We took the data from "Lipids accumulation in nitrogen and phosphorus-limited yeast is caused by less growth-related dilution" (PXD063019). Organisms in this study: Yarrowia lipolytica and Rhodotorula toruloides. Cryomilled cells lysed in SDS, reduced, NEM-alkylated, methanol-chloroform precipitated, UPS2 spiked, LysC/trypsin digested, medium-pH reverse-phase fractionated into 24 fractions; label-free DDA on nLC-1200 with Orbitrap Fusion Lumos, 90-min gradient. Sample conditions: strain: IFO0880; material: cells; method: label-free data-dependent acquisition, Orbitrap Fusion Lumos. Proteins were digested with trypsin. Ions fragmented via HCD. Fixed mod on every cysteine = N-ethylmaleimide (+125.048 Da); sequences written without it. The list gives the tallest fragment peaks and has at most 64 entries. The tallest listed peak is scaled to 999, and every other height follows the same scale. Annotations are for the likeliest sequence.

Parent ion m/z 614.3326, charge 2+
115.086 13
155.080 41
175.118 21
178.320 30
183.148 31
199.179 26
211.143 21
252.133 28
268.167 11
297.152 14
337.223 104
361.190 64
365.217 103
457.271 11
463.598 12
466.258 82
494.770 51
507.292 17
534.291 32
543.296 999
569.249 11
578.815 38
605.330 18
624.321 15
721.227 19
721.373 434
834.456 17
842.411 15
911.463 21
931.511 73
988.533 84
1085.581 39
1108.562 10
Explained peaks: 175.118 is y1 | 624.321 is y6 | 721.373 is y7 | 361.190 is y7^2+ | 834.456 is y8 | 931.511 is y9 | 988.533 is y10 | 494.770 is y10^2+ | 1085.581 is y11 | 543.296 is y11^2+ | 578.815 is y12^2+ | 507.292 is b6 | 534.291 is y11-H2O^2+ | 115.086 is a2 | 605.330 is precursor-H2O^2+ | 155.080 is int(PG) | 183.148 is int(PL-CO) | 211.143 is int(PL) | 252.133 is int(PGP) | 268.167 is int(GPL) | 365.217 is int(PGPL)
Rank 1: AAPGPLPGTGPHR (very strong)
Modifications: none
Formula: C54H86N18O15
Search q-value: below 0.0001
Measured neutral mass: 1226.651 Da
Termini: one end was not made by the enzyme
Residues the ladder does not order: G8-H12